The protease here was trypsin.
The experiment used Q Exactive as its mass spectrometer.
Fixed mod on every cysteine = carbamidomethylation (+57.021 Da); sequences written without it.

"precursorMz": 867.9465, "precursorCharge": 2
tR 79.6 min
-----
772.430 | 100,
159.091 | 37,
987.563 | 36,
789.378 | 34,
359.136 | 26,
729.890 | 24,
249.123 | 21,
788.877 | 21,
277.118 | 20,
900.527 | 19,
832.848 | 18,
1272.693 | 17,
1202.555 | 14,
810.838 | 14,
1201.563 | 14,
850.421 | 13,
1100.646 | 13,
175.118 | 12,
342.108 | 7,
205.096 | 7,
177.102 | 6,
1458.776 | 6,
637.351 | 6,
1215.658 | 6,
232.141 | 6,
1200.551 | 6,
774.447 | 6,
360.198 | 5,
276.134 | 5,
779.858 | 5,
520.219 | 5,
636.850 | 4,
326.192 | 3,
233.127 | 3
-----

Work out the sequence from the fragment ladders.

At charge 2+, a precursor m/z of 867.9465 gives a neutral mass of 1733.878 Da.

The y ladder begins at 19.018 (water plus a proton) and is read from the C-terminus:
y1 175.118: +156.100 = R
y2 232.141: +57.023 = G
y3 360.198: +128.057 = Q
y? 772.430: +412.232 = a gap that this step does not resolve
y? 900.527: +128.097 = K
y? 987.563: +87.036 = S
y? 1100.646: +113.083 = L/I
y? 1215.658: +115.012 = D
y? 1272.693: +57.035 = G
y? 1458.776: +186.083 = W
Last y -> MH+ (whole peptide): 276.11 = a gap (could be E + F, in either order)

b series read N-terminus first; origin at a proton (1.007):
b2 277.118: +276.111 = a gap (could be E + F, in either order)
b4 520.219: +243.101 = a gap (could be D + Q, or E + N, or G + W, in either order)

Together the steps give [gap 276.111]WGDLSK[gap 412.232]QGR, with each open stretch written as its mass. Read L as L or I.

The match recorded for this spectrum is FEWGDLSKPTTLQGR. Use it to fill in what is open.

FE accounts for the 276.111 gap (calc. 276.111).
PTTL accounts for the 412.232 gap (calc. 412.232).
Total: 1733.874 Da calculated, 1733.878 Da from the precursor.

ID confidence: 0.99
Fragment ions: 772.430 = y7+, 159.091 = imm W, 987.563 = y9+, 359.136 = internal WGD, 729.890 = y13++, 249.123 = a2+, 277.118 = b2+, 900.527 = y8+, 1272.693 = y12+, 1100.646 = y10+, 175.118 = y1+, 1458.776 = y13+, 637.351 = y12++ iso1, 1215.658 = y11+, 232.141 = y2+, 360.198 = y3+, 520.219 = b4+, 636.850 = y12++